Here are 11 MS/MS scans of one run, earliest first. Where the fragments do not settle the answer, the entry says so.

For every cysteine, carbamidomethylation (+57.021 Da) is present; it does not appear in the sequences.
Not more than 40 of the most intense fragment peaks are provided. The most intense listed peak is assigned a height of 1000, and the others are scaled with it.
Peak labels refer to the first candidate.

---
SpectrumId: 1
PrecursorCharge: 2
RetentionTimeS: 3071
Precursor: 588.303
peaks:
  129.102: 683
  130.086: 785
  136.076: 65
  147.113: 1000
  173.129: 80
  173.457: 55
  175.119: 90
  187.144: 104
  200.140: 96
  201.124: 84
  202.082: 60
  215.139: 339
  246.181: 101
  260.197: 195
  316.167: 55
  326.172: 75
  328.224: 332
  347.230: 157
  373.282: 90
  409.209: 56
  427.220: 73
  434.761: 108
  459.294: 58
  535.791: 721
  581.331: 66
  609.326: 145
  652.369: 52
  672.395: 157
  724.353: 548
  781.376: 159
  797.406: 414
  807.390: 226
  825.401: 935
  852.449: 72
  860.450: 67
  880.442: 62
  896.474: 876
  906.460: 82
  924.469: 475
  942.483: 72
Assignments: no ion series assigned
First choice: unknown

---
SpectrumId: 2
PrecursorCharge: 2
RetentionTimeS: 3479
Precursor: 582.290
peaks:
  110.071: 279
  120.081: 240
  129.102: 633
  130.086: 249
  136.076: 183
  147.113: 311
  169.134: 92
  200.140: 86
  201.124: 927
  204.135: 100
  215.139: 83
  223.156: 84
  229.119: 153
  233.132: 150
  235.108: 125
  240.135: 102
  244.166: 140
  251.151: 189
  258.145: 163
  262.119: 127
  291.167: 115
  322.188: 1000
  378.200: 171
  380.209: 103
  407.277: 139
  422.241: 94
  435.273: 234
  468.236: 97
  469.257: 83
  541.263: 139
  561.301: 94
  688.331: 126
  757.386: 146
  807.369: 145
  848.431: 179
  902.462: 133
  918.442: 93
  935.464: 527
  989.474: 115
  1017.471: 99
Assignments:
y1	147.113
y7	848.431
y8	935.464
y8++	468.236
b2	229.119
b7	757.386
b9	1017.471
y1-H2O	129.102
y1-NH3	130.086
y2-H2O	258.145
y8-NH3	918.442
a2	201.124
a9	989.474
First choice: N[+0.9840]LSGIRDMEK
How sure: medium, 80%

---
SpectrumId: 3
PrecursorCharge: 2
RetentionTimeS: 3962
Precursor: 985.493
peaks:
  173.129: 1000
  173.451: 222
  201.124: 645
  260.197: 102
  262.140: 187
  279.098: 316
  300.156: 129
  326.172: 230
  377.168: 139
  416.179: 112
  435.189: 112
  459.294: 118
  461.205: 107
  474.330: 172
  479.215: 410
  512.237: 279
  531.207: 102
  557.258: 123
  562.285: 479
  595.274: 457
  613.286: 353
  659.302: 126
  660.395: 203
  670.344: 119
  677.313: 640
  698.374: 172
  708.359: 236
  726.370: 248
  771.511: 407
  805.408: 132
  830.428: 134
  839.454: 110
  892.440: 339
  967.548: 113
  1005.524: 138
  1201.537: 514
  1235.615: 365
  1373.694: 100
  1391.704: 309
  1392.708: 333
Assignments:
y2	262.140
y3	377.168
y5	562.285
y6	677.313
y7	805.408
y8	892.440
y9	1005.524
y11	1235.615
y13	1391.704
b2	201.124
b4	479.215
y6-H2O	659.302
y13-H2O	1373.694
b4-H2O	461.205
a2	173.129
int YD	279.098
int N[+0.9840]GKD	416.179
int YDVG	435.189
y13 isotope	1392.708
First choice: SIYDVGVTEISKN[+0.9840]GKDDK as its M+1 isotope
How sure: medium, 65%

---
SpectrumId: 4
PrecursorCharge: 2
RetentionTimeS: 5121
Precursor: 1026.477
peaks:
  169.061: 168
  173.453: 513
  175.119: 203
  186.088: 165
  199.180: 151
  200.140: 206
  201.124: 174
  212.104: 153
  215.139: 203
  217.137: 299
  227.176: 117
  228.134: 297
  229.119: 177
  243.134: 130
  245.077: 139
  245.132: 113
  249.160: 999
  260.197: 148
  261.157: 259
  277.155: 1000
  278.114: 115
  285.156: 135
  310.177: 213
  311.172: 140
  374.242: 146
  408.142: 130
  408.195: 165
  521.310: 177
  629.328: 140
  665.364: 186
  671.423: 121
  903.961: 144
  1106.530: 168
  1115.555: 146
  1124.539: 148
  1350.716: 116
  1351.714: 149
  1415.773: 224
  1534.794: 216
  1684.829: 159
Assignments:
y2	310.177
y5	665.364
b2	277.155
b3	408.195
y9-NH3	1106.530
a2	249.160
int DEY	408.142
First choice: YIMIDEYQDTNNLQYK as its M+1 isotope
How sure: medium, 65%

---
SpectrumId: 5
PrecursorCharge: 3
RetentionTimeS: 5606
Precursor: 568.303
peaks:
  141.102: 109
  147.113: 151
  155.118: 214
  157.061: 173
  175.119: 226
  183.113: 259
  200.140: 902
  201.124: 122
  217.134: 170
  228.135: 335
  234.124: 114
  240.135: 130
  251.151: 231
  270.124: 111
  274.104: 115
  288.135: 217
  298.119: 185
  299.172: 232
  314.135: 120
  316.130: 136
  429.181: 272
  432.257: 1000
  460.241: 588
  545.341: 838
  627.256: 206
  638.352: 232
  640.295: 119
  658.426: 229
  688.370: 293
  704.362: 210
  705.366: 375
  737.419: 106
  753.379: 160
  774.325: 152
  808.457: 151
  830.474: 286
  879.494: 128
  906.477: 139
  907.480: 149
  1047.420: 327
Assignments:
y1	147.113
y5	638.352
y6	737.419
y7	808.457
y8	879.494
b7	640.295
b8	753.379
First choice: SGTVTPD[-18.0106]IAAAVSEFKK
How sure: very low, 10%
Next best: SGTVT[-18.0106]PDIAAAVSEFKK (very low, 10%); SGT[-18.0106]VTPDIAAAVSEFKK (very low, 10%); S[-18.0106]GTVTPDIAAAVSEFKK (very low, 5%)
Too few site-determining ions to place the modification firmly.

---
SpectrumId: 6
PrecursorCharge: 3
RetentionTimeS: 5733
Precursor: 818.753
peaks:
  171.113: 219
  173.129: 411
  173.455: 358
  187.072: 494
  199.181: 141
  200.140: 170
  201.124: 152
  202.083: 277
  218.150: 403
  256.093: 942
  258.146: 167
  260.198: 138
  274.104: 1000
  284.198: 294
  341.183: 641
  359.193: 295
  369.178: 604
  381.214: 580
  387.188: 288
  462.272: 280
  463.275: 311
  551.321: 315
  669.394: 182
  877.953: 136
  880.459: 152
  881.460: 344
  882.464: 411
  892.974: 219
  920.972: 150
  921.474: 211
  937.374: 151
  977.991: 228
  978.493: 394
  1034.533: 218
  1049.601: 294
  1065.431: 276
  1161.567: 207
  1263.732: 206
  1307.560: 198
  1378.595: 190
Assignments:
y2	218.150
y3	381.214
y5	551.321
y10	1049.601
y12	1263.732
y17++	920.972
y18++	977.991
y19++	1034.533
b2	187.072
b3	274.104
b4	387.188
y2-H2O	200.140
y2-NH3	201.124
b3-H2O	256.093
b4-H2O	369.178
a4	359.193
int LG	171.113
int NS	202.083
y17++ isotope	921.474
y18++ isotope	978.493
First choice: ADSIINSNMNMTLGK[+14.0157]EAVGIYAK
How sure: very low, 30%
Next best: ADSIINSNMNMTLGKE[+14.0157]AVGIYAK (very low, 5%)
Too few site-determining ions to place the modification firmly.

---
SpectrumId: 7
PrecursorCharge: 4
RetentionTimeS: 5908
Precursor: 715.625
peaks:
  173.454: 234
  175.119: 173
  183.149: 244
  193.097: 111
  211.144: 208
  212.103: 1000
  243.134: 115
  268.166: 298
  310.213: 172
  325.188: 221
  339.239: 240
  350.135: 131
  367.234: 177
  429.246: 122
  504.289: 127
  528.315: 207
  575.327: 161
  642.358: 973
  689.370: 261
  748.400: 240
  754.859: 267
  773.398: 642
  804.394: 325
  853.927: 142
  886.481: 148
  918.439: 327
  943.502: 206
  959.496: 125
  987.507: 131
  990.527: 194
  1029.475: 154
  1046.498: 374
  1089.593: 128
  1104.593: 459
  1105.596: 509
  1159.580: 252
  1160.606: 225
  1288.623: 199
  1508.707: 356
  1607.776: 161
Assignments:
y1	175.119
y5	504.289
y6	575.327
y7	689.370
y8	804.394
y9	918.439
y10	1046.498
y11	1159.580
y12	1288.623
y14	1508.707
y14++	754.859
y15	1607.776
y16++	853.927
y19++	987.507
b4	429.246
b5	528.315
b6	642.358
b7	773.398
b8	886.481
b9	943.502
y10-NH3	1029.475
int PL-CO	183.149
int PL	211.144
int EI	243.134
int IGP	268.166
int PLV	310.213
int GYE	350.135
int GPLV	367.234
First choice: NK[+14.0157]ATVNMIGPLVVGYEIQNDNAGSGKR
How sure: fairly high, 85%
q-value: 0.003

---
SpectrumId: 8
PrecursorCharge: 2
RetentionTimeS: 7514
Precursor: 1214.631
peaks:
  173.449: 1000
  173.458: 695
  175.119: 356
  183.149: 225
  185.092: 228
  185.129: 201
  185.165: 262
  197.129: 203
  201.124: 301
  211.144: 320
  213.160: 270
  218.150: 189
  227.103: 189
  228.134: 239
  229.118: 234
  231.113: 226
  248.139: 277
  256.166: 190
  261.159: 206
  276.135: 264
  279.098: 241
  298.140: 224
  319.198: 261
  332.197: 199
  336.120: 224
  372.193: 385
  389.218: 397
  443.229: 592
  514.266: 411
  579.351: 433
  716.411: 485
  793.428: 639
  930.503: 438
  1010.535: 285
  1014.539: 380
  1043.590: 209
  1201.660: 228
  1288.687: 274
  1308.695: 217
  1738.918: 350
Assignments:
y2	218.150
y3	319.198
y5	579.351
y9	1010.535
y12	1308.695
b2	276.135
b3	389.218
y2-NH3	201.124
b3-NH3	372.193
b4-NH3	443.229
b5-NH3	514.266
a2	248.139
int LAA	256.166
int FLA	332.197
First choice: QFLAALAM[+15.9949]GAEGIQCGTIFLTAK as its M+1 isotope
How sure: fairly high, 90%
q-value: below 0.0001

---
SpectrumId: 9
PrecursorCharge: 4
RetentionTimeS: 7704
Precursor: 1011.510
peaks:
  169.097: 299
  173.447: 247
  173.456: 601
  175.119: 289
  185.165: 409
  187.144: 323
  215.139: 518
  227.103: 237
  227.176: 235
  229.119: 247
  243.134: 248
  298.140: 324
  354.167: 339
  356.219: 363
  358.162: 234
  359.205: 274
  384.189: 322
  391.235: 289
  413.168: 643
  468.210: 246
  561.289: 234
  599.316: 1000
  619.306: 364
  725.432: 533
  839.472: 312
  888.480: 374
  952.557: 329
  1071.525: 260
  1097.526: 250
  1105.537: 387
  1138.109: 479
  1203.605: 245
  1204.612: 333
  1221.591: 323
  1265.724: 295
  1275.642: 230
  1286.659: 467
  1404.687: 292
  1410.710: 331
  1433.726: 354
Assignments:
y7	619.306
y10	888.480
b2	229.119
b3	358.162
b22++	1221.591
b30+++	1071.525
b20-H2O++	1105.537
First choice: DLEIQYVKDDETVHAVN[+0.9840]GISVDIAEGETLGLVGETGAGK
How sure: very low, 35%
Next best: DLEIQYVKDDETVHAVNGISVDIAEGETLGLVGETGAGK as its M+1 isotope (very low, 20%)
Either deamidation, or the instrument picked a heavier isotope.

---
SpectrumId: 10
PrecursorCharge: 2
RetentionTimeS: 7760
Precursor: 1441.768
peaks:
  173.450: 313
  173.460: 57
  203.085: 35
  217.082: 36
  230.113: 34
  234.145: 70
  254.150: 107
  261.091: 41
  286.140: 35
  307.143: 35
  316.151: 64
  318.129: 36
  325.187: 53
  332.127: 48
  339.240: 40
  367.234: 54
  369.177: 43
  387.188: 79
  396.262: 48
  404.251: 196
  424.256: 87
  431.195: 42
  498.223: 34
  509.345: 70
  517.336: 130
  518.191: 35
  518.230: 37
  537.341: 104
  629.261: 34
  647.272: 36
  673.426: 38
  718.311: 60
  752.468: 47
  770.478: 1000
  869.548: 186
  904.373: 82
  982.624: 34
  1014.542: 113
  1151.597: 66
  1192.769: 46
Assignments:
y2	234.145
y4	404.251
y5	517.336
y7	673.426
y8	770.478
y9	869.548
y10	982.624
y12	1192.769
b2	217.082
b3	316.151
b4	387.188
b5	518.230
b6	647.272
b7	718.311
b9	904.373
y8-H2O	752.468
b4-H2O	369.177
b6-H2O	629.261
int AM	203.085
int TQ	230.113
int VPG	254.150
int ME	261.091
int DVA	286.140
int NPL	325.187
int AME	332.127
int LVPG	367.234
int PGVIG	424.256
int VAME	431.195
int PGVIGL	537.341
First choice: TDVAMEAADITITQDNPLLVPGVIGLSK as its M+1 isotope
How sure: fairly high, 95%
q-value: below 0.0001

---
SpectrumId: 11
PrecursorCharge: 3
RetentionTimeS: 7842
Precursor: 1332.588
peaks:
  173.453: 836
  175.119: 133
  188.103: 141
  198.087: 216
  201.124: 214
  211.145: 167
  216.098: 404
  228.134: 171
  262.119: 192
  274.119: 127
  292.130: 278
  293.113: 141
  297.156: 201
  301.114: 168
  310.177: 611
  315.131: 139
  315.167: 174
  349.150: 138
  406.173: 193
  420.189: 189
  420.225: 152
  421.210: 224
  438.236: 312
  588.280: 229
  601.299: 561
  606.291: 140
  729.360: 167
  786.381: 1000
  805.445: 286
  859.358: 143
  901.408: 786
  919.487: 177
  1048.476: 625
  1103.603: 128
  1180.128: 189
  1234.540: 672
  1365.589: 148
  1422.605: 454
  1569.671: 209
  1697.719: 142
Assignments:
y2	310.177
y3	438.236
y4	601.299
y5	729.360
y6	786.381
y7	901.408
y8	1048.476
y10	1234.540
b2	216.098
b3	315.167
b6	606.291
y3-H2O	420.225
y3-NH3	421.210
b2-H2O	198.087
b3-H2O	297.156
b6-H2O	588.280
a2	188.103
int TV	201.124
int FN	262.119
int QY	292.130
int YE	293.113
int N[+0.9840]GQ	301.114
int FNS	349.150
int SGFN	406.173
int QYQ	420.189
First choice: NTVSGFNSSAFGSQYEVTGNFSGAFGM[+15.9949]GEFN[+0.9840]GQYQYK as its M+1 isotope
How sure: fairly high, 90%

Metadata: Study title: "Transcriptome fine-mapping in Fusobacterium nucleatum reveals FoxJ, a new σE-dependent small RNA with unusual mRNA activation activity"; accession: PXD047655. The sample was sourced from Fusobacterium nucleatum subsp. nucleatum ATCC 23726. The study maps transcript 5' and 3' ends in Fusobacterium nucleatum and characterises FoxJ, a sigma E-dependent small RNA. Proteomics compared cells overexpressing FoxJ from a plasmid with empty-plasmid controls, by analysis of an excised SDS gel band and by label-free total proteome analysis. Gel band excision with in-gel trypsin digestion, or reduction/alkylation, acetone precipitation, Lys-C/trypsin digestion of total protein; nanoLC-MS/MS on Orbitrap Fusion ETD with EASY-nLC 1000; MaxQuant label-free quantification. Conditions of this sample: strain: ATCC 23726; material: cells; genome: NZ_CP028109.1. Enzyme used for proteolysis: trypsin. Instrument: Orbitrap Fusion; fragmentation: HCD.